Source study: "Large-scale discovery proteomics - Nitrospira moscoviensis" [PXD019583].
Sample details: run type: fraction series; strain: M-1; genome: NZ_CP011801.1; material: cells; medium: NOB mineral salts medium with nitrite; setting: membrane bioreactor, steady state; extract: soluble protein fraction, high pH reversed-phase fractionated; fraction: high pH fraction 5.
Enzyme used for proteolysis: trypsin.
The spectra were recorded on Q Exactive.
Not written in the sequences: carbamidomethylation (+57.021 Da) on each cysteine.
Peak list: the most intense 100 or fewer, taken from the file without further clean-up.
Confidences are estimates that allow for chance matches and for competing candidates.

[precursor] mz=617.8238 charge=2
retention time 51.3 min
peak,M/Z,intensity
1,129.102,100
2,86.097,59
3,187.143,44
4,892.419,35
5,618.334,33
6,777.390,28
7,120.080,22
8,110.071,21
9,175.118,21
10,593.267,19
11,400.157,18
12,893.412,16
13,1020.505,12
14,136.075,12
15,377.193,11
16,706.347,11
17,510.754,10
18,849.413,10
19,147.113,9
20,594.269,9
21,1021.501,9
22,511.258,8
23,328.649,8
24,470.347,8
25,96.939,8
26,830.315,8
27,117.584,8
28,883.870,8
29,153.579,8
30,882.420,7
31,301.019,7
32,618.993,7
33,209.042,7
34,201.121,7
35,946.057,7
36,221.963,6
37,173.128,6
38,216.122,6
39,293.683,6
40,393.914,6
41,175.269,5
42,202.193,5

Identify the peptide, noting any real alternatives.
TLKDAISEAMR, probability 99%

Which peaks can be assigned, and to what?
y1 at 175.12, y3 at 377.19, y5 at 593.27, y6 at 706.35, y7 at 777.39, y8 at 892.42, y9 at 1020.51, y9++ at 510.75, a2 at 187.14, internal IS-CO at 173.13, internal IS at 201.12, Imm-L/I at 86.10, y9++ 13C at 511.26, y5 13C at 594.27, y9 13C at 1021.50

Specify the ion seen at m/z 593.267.
The ion at m/z 593.267 is y5, corresponding to the last 5 residues (SEAMR), charge 1+.